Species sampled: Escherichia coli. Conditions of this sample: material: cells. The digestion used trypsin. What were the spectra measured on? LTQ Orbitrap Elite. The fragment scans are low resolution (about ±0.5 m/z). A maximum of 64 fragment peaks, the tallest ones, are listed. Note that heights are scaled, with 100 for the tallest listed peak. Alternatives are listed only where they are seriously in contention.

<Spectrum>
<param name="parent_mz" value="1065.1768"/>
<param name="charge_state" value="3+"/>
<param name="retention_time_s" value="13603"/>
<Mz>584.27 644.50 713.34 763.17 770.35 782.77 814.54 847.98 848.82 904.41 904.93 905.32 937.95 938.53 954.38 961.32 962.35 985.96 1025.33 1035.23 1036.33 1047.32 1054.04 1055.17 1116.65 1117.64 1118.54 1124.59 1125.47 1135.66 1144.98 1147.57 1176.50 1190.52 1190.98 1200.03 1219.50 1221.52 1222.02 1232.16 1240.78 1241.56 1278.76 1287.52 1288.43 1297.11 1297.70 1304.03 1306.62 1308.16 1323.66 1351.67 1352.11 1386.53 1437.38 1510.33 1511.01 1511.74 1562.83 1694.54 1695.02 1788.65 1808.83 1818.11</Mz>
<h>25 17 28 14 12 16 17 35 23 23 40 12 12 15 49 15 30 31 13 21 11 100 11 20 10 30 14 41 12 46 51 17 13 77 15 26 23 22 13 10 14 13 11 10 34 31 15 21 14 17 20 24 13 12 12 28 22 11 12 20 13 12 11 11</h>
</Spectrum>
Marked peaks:
584.27,y4
713.34,y5
814.54,y6
961.32,y7
1124.59,y8
1287.52,y9
644.50,y9²⁺
1386.53,y10
1222.02,y21²⁺
1352.11,y23²⁺
938.53,b9
1025.33,b10
847.98,b17²⁺
904.93,b18²⁺
954.38,b19²⁺
1190.52,b22²⁺
1510.33,b27²⁺
1232.16,b23-H2O²⁺
1125.47,y8 M+1
Likeliest peptide: ALYSGM[Oxidation]LN[Deamidated]ASGGVIDDLIVYYFTEDFFR [0.80] / none of these [0.20]
Neutral mass: 3192.509 Da